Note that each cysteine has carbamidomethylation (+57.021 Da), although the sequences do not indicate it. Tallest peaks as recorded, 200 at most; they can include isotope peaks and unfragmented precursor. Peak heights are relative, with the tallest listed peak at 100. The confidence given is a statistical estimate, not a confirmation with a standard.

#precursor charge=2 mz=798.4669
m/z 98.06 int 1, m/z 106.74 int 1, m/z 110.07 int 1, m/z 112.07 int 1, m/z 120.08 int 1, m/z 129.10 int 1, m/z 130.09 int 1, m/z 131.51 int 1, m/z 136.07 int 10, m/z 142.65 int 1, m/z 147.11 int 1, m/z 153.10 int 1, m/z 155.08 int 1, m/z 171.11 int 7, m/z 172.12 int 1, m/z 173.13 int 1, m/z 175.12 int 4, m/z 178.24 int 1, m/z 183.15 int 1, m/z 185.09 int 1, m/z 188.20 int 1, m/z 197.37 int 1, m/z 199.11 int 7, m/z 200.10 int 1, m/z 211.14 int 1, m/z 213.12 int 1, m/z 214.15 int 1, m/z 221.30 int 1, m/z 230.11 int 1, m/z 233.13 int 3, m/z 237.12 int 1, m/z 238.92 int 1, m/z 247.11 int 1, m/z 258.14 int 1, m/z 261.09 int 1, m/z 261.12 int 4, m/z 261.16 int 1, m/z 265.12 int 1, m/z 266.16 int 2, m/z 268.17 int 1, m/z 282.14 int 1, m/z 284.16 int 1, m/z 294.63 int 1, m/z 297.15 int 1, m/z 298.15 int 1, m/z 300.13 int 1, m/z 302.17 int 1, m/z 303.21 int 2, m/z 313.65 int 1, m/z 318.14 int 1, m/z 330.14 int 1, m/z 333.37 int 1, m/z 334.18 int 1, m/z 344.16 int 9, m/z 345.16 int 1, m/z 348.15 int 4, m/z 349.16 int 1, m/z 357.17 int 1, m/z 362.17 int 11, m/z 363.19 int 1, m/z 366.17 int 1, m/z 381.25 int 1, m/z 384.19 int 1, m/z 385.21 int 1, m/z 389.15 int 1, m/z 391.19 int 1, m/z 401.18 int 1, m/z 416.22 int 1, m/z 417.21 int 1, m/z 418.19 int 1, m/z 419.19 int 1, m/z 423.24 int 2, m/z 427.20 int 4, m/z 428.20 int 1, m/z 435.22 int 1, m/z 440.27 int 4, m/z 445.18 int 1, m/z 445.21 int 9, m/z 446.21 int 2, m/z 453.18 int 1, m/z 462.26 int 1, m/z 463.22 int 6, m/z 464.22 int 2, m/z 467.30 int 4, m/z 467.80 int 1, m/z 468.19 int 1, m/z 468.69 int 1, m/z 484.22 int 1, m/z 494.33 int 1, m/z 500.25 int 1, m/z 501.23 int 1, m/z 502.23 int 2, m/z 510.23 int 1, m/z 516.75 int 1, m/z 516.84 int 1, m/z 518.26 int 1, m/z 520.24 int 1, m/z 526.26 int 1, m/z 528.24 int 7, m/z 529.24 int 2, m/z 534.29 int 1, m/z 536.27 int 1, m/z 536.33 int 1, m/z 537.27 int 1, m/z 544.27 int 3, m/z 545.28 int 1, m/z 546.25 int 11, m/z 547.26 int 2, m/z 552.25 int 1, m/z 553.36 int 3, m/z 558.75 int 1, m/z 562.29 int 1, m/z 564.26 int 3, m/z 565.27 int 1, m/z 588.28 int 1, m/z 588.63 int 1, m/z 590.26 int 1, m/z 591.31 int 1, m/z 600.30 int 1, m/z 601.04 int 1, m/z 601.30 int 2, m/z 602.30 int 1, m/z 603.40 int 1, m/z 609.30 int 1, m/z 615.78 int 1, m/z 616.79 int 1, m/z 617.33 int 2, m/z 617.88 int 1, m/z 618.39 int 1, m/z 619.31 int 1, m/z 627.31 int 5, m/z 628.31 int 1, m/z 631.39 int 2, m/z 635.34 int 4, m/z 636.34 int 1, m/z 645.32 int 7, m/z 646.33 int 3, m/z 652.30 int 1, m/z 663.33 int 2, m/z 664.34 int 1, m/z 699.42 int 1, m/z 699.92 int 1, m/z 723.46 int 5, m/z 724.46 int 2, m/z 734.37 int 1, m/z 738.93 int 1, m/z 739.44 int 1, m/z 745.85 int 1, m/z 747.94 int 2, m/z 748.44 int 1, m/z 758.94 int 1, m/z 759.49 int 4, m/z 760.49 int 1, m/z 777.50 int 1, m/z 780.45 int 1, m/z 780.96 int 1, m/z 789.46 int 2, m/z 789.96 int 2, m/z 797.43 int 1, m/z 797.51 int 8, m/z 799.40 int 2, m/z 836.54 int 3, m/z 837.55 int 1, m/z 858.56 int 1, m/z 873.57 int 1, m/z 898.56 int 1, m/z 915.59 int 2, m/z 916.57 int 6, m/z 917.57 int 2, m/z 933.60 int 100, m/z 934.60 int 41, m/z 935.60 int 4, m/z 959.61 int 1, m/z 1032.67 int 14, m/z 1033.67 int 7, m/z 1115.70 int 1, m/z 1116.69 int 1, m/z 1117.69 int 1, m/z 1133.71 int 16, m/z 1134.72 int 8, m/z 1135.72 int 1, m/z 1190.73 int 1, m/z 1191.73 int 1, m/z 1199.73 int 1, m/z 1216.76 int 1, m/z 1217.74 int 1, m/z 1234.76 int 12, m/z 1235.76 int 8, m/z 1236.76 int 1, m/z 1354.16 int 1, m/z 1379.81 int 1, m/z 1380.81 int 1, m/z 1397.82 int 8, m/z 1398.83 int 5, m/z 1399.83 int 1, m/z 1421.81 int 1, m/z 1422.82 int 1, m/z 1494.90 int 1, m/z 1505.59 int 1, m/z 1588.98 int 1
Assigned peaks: 175.12 (y1) | 303.21 (y2) | 440.27 (y3) | 553.36 (y4) | 723.46 (y6) | 836.54 (y7) | 933.60 (y8) | 467.30 (y8^2+) | 1032.67 (y9) | 516.84 (y9^2+) | 1133.71 (y10) | 1234.76 (y11) | 617.88 (y11^2+) | 1397.82 (y12) | 699.42 (y12^2+) | 747.94 (y13^2+) | 199.11 (b2) | 362.17 (b3) | 463.22 (b4) | 564.26 (b5) | 663.33 (b6) | 1421.81 (b13) | 423.24 (y3-NH3) | 536.33 (y4-NH3) | 916.57 (y8-NH3) | 1115.70 (y10-H2O) | 1116.69 (y10-NH3) | 1216.76 (y11-H2O) | 1217.74 (y11-NH3) | 1379.81 (y12-H2O) | 1380.81 (y12-NH3) | 738.93 (y13-H2O^2+) | 344.16 (b3-H2O) | 445.21 (b4-H2O) | 546.25 (b5-H2O) | 645.32 (b6-H2O) | 171.11 (a2) | 334.18 (a3) | 435.22 (a4) | 536.27 (a5) | 635.34 (a6) | 789.46 (prec-H2O^2+) | 183.15 (internal-PL-CO) | 211.14 (internal-PL) | 233.13 (internal-PY-CO) | 237.12 (internal-YT-CO) | 247.11 (internal-YT-H2O) | 261.12 (internal-PY) | 265.12 (internal-YT) | 266.16 (internal-HK) | 268.17 (internal-PLG) | 284.16 (internal-TTV-H2O) | 302.17 (internal-TTV) | 348.15 (internal-YTT-H2O) | 366.17 (internal-YTT) | 381.25 (internal-PLGI) | 494.33 (internal-PLGII) | 562.29 (internal-PYTTV) | 631.39 (internal-PLGIIH) | 110.07 (immonium H) | 136.07 (immonium Y) | 172.12 (a2 M+1) | 345.16 (b3-H2O M+1) | 349.16 (internal-YTT-H2O M+1) | 446.21 (b4-H2O M+1) | 464.22 (b4 M+1) | 467.80 (y8^2+ M+1) | 547.26 (b5-H2O M+1) | 565.27 (b5 M+1) | 618.39 (y11^2+ M+1) | 636.34 (a6 M+1) | 646.33 (b6-H2O M+1) | 664.34 (b6 M+1) | 699.92 (y12^2+ M+1) | 724.46 (y6 M+1) | 739.44 (y13-H2O^2+ M+1) | 748.44 (y13^2+ M+1) | 789.96 (prec-H2O^2+ M+1) | 837.55 (y7 M+1) | 917.57 (y8-NH3 M+1) | 934.60 (y8 M+1) | 935.60 (y8 M+2) | 1033.67 (y9 M+1) | 1117.69 (y10-NH3 M+1) | 1134.72 (y10 M+1) | 1135.72 (y10 M+2) | 1235.76 (y11 M+1) | 1236.76 (y11 M+2) | 1398.83 (y12 M+1) | 1399.83 (y12 M+2) | 1422.82 (b13 M+1)
First choice: TPYTTVPLGIIHKR
Assignment confidence: very high
Mods: none
Elemental formula: C74H122N20O19
Monoisotopic mass: 1594.9195 Da
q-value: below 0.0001
Measured neutral mass: 1594.919 Da
Order not fixed by the main ion series: G9-I10

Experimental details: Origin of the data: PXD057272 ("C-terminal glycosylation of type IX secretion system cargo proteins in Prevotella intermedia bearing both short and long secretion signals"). The sample material stems from Prevotella intermedia ATCC 25611 = DSM 20706. Sample details: strain: ATCC 25611; medium: brain-heart infusion and tryptic soy broth with hemin, vitamin K and cysteine; time: 24 h growth. Protease: trypsin. Source instrument: Orbitrap Fusion Lumos.